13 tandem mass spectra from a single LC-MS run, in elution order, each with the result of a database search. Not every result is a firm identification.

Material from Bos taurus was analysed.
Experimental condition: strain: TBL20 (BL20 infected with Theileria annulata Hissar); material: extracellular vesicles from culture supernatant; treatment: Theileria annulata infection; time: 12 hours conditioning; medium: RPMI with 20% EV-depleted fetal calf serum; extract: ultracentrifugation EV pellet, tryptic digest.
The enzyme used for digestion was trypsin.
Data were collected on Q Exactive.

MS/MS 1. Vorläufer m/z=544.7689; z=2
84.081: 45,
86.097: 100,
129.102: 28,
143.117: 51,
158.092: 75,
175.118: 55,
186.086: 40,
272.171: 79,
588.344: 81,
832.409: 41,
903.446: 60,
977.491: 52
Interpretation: NAAEDAQTLR - 0.90
Chemical formula: C43H73N15O18
Bond coverage: 4 of 9
Termini: one end was not made by the enzyme
Peak identities: {"Imm-L/I": 86.097, "a2": 158.092, "y1": 175.118, "b2": 186.086, "y5": 588.344, "y7": 832.409, "y8": 903.446}

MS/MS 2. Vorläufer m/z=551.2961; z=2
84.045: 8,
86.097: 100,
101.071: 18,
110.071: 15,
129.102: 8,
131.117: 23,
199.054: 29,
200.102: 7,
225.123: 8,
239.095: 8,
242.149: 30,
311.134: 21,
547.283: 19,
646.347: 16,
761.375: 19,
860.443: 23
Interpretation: IQVDVGGGQTK - 0.90
Chemical formula: C46H80N14O17
Bond coverage: 4 of 10
Termini: one end was not made by the enzyme
Peak identities: {"Imm-Q-NH3": 84.045, "Imm-L/I": 86.097, "Imm-Q": 101.071, "y1-H2O": 129.102, "b2-NH3": 225.123, "b2": 242.149, "y6": 547.283, "y7": 646.347, "y8": 761.375, "y9": 860.443}

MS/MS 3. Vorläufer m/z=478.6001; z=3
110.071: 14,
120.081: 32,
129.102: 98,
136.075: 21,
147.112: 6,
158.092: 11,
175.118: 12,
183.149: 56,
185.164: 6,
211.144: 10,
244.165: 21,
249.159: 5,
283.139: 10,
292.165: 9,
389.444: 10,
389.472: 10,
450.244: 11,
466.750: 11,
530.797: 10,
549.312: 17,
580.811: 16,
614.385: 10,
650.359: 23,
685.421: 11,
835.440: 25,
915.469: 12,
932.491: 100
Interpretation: PIYKPGQTVQFR - 0.99
Chemical formula: C67H104N18O17
Bond coverage: 8 of 11
Peak identities: {"Imm-F": 120.081, "Imm-Y": 136.075, "y1-NH3": 158.092, "y1": 175.118, "a2": 183.149, "b2": 211.144, "int(PGQ)": 283.139, "int(YK)": 292.165, "y3": 450.244, "y8^2+": 466.750, "y9^2+": 530.797, "y4": 549.312, "y5": 650.359, "y7": 835.440, "y8-NH3": 915.469, "y8": 932.491}

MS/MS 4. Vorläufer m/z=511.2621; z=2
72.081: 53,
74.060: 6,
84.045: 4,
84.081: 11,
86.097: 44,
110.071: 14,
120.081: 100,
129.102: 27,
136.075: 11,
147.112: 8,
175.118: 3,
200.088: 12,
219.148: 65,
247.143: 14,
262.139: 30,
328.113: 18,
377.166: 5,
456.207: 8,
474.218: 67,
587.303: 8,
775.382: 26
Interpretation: FVTSLPDDK - 0.99
Chemical formula: C46H72N10O16
Bond coverage: 6 of 8
Termini: one end was not made by the enzyme
Peak identities: {"Imm-V": 72.081, "Imm-T": 74.060, "Imm-K-NH3": 84.081, "Imm-L/I": 86.097, "Imm-F": 120.081, "y1-H2O": 129.102, "y1": 147.112, "a2": 219.148, "b2": 247.143, "y2": 262.139, "int(PDD)": 328.113, "y3": 377.166, "y4-H2O": 456.207, "y4": 474.218, "y5": 587.303, "y7": 775.382}

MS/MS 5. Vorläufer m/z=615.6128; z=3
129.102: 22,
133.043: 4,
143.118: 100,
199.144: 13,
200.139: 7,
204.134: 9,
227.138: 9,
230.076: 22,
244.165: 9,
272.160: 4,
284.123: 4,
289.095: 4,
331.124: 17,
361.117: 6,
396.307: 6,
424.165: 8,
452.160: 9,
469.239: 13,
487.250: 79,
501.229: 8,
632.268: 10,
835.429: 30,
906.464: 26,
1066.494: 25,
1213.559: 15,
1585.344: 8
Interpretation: (cam)-ITDNMFC(cam)AGYKPGEGK - 0.70 / something unlisted - 0.30
Peak identities: {"y1-H2O": 129.102, "Imm-C(cam)": 133.043, "a1": 143.118, "y2": 204.134, "int(DN)": 230.076, "a2": 244.165, "b2": 272.160, "int(PGE)": 284.123, "int(C(cam)AG)": 289.095, "int(TDN)": 331.124, "int(DNM)": 361.117, "int(C(cam)AGY)": 452.160, "y5-H2O": 469.239, "y5": 487.250, "b4": 501.229, "b5": 632.268, "y8": 835.429, "y9": 906.464, "y10": 1066.494, "y11": 1213.559}

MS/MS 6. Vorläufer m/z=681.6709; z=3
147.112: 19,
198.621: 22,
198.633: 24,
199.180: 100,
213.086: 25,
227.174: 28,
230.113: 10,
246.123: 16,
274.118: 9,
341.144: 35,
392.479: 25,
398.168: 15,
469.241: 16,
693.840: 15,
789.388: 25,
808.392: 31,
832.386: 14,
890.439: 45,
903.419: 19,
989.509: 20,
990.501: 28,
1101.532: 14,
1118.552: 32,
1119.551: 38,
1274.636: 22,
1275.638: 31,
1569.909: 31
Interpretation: LLSDPDQGVEVTGHFETAK - 0.90
Chemical formula: C89H139N23O32
Bond coverage: 7 of 18
Termini: one end was not made by the enzyme
Peak identities: {"y1": 147.112, "a2": 199.180, "int(DP)": 213.086, "b2": 227.174, "int(PDQ)": 341.144, "int(PDQG)": 398.168, "y7": 789.388, "b8-H2O": 808.392, "y8": 890.439, "y9": 989.509, "y10-NH3": 1101.532, "y10": 1118.552, "y10 isotope": 1119.551, "y12": 1274.636, "y12 isotope": 1275.638}

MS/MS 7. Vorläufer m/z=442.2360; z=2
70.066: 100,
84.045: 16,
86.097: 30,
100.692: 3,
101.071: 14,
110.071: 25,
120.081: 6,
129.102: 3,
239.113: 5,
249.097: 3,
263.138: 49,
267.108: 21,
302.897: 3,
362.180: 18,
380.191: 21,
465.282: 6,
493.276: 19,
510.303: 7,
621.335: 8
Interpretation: HELLQPF - 0.95
Chemical formula: C42H62N10O11
Bond coverage: 4 of 6
Termini: one end was not made by the enzyme
Peak identities: {"Imm-P": 70.066, "Imm-E-H2O": 84.045, "Imm-L/I": 86.097, "Imm-Q": 101.071, "Imm-H": 110.071, "Imm-F": 120.081, "a2": 239.113, "b2-H2O": 249.097, "y2": 263.138, "b2": 267.108, "b3-H2O": 362.180, "b3": 380.191, "a4": 465.282, "b4": 493.276, "b5": 621.335}

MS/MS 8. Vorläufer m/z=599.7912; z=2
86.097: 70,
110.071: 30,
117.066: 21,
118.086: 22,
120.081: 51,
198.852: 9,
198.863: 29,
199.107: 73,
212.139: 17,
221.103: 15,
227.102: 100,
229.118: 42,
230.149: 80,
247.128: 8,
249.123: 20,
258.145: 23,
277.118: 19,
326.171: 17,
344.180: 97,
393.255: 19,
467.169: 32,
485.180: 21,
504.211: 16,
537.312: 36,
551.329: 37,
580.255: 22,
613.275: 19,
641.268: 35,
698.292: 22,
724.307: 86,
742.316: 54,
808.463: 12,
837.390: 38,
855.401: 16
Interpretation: (cam)-SLMDHTIPEV - 0.75 / something unlisted - 0.25
Peak identities: {"Imm-L/I": 86.097, "Imm-H": 110.071, "a1": 117.066, "y1": 118.086, "int(PE-CO)": 199.107, "int(PE)": 227.102, "y2-H2O": 229.118, "a2": 230.149, "y2": 247.128, "b2": 258.145, "y3-H2O": 326.171, "y3": 344.180, "int(MDHT)": 485.180, "b4": 504.211, "a5": 613.275, "b5": 641.268, "b6-H2O": 724.307, "b6": 742.316, "b7-H2O": 837.390, "b7": 855.401}

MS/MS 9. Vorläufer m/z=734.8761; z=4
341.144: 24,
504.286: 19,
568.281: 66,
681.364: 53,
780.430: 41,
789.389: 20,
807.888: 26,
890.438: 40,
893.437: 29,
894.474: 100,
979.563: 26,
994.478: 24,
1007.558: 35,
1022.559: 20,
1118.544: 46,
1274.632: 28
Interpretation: (cam)-RPQELVNLLSDPDQGVEVTGHFETAK - 0.35 / something unlisted - 0.65
Peak identities: {"int(PDQ)": 341.144, "b8^2+": 504.286, "b4": 568.281, "b5": 681.364, "b6": 780.430, "y7": 789.389, "y15^2+": 807.888, "y8": 890.438, "b7": 894.474, "a8": 979.563, "b8": 1007.558, "y10": 1118.544, "y12": 1274.632}

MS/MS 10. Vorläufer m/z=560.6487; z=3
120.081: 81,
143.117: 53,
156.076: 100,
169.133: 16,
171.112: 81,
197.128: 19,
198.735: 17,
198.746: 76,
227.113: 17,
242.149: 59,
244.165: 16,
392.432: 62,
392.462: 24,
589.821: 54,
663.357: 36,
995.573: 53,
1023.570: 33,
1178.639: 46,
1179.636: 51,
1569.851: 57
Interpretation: VAALFPVLRPGGFQAH - 0.90
Chemical formula: C80H122N22O18
Bond coverage: 6 of 15
Termini: one end was not made by the enzyme
Peak identities: {"Imm-F": 120.081, "a2": 143.117, "y1": 156.076, "int(PV-CO)": 169.133, "b2": 171.112, "int(PV)": 197.128, "y2": 227.113, "b3": 242.149, "y11^2+": 589.821, "y12^2+": 663.357, "y11": 1178.639, "y11 isotope": 1179.636}

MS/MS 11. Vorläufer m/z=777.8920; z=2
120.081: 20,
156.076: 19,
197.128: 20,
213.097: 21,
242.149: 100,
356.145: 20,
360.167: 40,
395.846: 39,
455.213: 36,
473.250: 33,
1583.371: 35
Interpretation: AAVAPEEVSEVIFGH - 0.90
Chemical formula: C70H107N17O23
Bond coverage: 5 of 14
Termini: one end was not made by the enzyme
Peak identities: {"Imm-F": 120.081, "y1": 156.076, "y2": 213.097, "b3": 242.149, "int(PEE)": 356.145, "y3": 360.167, "int(PEEV)": 455.213, "y4": 473.250}

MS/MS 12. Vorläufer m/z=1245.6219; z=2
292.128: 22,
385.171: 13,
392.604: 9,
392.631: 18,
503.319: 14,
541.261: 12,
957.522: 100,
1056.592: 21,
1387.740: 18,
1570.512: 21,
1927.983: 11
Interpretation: GYAAAEPTAN(deam)GVSMLVPIEDVGSLK - 0.90
Chemical formula: C109H176N26O38S
Bond coverage: 6 of 24
Peak identities: {"b3": 292.128, "int(PTAN(deam))": 385.171, "y5": 503.319, "int(PTAN(deam)GV)": 541.261, "y9": 957.522, "y10": 1056.592, "y13": 1387.740, "y19": 1927.983}

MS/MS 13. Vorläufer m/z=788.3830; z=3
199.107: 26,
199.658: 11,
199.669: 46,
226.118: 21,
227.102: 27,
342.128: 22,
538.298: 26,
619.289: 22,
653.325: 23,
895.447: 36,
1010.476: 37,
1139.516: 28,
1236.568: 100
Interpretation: PQTGLSFLGPEPEDLEDLYSR - 0.90
Chemical formula: C105H159N25O37
Bond coverage: 7 of 20
Peak identities: {"int(PE-CO)": 199.107, "b2": 226.118, "int(PE)": 227.102, "int(PED)": 342.128, "y4": 538.298, "y5": 653.325, "y7": 895.447, "y8": 1010.476, "y9": 1139.516, "y10": 1236.568}